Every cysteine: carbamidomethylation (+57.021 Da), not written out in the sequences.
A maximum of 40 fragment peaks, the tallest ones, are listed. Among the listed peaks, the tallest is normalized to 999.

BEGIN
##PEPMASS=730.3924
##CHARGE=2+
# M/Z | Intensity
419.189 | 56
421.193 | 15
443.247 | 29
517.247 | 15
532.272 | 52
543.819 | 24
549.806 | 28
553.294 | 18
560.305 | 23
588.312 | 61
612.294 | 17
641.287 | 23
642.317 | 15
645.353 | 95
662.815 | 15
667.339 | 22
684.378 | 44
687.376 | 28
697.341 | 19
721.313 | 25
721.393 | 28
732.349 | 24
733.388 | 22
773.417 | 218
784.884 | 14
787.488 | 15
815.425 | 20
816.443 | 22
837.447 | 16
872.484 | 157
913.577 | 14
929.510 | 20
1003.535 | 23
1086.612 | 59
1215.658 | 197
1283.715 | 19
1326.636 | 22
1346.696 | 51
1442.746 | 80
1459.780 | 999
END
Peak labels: y3 at 419.189 | EK[+86.0368]V internal at 443.247 | y4 at 532.272 | y8(2+) at 543.819 | b4 at 588.312 | y5 at 645.353 | b5 at 687.376 | p-H2O(2+) at 721.393 | y6 at 773.417 | b6 at 815.425 | y7 at 872.484 | y8 at 1086.612 | y9 at 1215.658 | y10 at 1346.696 | p at 1459.780
Possible peptides:
1. IMEK[+86.0368]VQLIEDR, 90%
Elemental formula: C63H110N16O21S
Monoisotopic mass: 1458.7752 Da
Precursor mass error: -3.4 ppm
Matched intensity: 78%
Cleavages seen: 8 of 10
From protein: Spectrin beta chain, erythrocytic (Sptb, P15508)
Species: Mus musculus
Measured neutral mass: 1458.770 Da
Order not fixed by the main ion series: E9-R11

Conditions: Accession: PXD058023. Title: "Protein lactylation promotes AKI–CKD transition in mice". The sample was sourced from Mus musculus. Recorded for this sample: material: kidney. Digestion protease: trypsin. MS used: timsTOF Pro. Note that fragments of known charge are reported as if singly charged.